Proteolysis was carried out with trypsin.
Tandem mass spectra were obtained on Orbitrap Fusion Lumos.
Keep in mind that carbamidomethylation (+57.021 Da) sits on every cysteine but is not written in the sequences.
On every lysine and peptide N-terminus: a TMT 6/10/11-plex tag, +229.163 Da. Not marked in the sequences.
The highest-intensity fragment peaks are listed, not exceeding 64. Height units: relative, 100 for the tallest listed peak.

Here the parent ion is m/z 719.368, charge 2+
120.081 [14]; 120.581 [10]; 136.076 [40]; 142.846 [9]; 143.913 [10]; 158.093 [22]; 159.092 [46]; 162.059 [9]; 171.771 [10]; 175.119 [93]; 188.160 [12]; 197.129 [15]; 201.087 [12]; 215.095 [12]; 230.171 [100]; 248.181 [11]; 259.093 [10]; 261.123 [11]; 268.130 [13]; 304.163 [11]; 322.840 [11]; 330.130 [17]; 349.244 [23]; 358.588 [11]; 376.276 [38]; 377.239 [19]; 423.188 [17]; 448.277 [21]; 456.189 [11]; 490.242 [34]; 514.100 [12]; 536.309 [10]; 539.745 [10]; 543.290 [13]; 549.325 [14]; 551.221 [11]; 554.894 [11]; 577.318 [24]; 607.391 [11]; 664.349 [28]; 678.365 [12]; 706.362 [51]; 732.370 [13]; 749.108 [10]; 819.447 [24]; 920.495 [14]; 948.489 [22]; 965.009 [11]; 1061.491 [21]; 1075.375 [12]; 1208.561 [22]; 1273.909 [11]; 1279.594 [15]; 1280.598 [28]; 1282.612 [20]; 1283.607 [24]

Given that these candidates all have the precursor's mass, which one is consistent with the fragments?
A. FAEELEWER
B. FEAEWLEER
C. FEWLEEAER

A, peptide FAEELEWER.

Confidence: near certain
Fragment assignments:
- 120.081: F immonium
- 158.093: y1-17
- 159.092: W immonium
- 175.119: y1
- 201.087: internal AE
- 230.171: intact tag
- 259.093: internal EE
- 304.163: y2
- 330.130: internal AEE
- 349.244: a1
- 377.239: b1
- 448.277: b2
- 490.242: y3
- 549.325: a3
- 577.318: b3
- 678.365: a4
- 706.362: b4
- 732.370: y5
- 819.447: b5
- 920.495: a6
- 948.489: b6
- 1061.491: y8